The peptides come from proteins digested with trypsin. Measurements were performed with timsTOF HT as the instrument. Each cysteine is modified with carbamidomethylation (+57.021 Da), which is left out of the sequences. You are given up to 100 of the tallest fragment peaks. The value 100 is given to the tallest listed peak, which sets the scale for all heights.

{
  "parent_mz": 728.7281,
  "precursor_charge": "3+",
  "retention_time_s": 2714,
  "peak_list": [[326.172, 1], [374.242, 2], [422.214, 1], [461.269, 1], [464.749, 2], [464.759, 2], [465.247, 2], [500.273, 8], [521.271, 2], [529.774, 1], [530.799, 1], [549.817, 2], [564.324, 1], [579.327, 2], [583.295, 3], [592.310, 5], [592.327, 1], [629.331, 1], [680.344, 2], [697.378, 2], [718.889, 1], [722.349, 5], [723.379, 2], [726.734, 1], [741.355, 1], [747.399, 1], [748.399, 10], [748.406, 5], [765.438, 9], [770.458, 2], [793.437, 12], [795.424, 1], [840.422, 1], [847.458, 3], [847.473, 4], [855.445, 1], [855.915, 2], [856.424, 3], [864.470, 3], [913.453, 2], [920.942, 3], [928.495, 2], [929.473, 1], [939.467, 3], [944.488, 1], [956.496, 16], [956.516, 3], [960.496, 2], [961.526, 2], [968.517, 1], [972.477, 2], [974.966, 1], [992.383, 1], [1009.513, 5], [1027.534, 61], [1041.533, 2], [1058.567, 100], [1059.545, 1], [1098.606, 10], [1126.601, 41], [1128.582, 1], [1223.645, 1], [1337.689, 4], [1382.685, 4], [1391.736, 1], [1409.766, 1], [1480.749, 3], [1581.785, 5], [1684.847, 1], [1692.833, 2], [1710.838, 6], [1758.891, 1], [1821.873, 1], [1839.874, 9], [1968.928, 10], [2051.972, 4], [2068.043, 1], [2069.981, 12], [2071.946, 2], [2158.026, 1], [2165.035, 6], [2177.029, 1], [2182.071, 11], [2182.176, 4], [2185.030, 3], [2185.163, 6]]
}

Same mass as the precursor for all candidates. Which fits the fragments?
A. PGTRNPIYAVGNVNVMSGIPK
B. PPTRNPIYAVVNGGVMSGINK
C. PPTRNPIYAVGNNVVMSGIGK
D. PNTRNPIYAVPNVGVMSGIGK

D: PNTRNPIYAVPNVGVMSGIGK. Ion types: b and y; matched: 2 for A, 3 for B, 4 for C and 19 for D.

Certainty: high
Explained peaks: 374.242 (y4) | 461.269 (y5) | 521.271 (y11-NH3(2+)) | 579.327 (y12(2+)) | 583.295 (b5) | 592.310 (y6) | 680.344 (b6) | 718.889 (b13(2+)) | 747.399 (b14(2+)) | 748.399 (y8) | 765.438 (a7) | 793.437 (b7) | 847.473 (y9) | 928.495 (a8) | 939.467 (b8-NH3) | 944.488 (y10-NH3) | 956.496 (b8) | 961.526 (y10) | 1009.513 (b9-H2O) | 1027.534 (b9) | 1041.533 (y11-NH3) | 1058.567 (y11) | 1098.606 (a10) | 1126.601 (b10) | 1223.645 (b11) | 1337.689 (b12) | 1391.736 (y14)